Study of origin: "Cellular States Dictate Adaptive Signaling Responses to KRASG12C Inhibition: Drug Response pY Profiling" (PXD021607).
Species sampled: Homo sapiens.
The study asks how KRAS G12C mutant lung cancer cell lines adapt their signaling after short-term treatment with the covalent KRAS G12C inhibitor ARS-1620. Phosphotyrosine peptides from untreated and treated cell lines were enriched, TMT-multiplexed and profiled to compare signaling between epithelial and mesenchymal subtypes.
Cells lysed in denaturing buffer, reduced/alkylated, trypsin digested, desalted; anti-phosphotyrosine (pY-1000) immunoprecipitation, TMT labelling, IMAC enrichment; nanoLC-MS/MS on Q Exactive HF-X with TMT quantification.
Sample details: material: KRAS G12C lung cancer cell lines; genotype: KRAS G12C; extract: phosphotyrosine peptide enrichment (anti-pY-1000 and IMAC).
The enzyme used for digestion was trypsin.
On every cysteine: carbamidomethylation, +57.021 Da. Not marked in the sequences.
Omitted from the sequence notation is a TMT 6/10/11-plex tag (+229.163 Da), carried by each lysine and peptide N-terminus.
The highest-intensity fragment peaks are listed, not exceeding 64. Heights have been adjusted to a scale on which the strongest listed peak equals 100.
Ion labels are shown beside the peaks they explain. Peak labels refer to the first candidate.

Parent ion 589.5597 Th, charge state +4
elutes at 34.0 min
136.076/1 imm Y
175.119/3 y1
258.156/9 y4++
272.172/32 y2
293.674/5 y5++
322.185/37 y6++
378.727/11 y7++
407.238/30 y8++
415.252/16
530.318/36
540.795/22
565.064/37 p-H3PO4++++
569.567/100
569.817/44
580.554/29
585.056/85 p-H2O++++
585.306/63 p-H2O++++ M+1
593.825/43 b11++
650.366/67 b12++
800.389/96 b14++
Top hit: SARPGGLGSSSLY[+79.9663]GLGASRPR
Match probability: 70%
Other candidates: S[+79.9663]ARPGGLGSSSLYGLGASRPR (10%)
The peaks do not settle the modification site.
Neutral mass: 2354.210 Da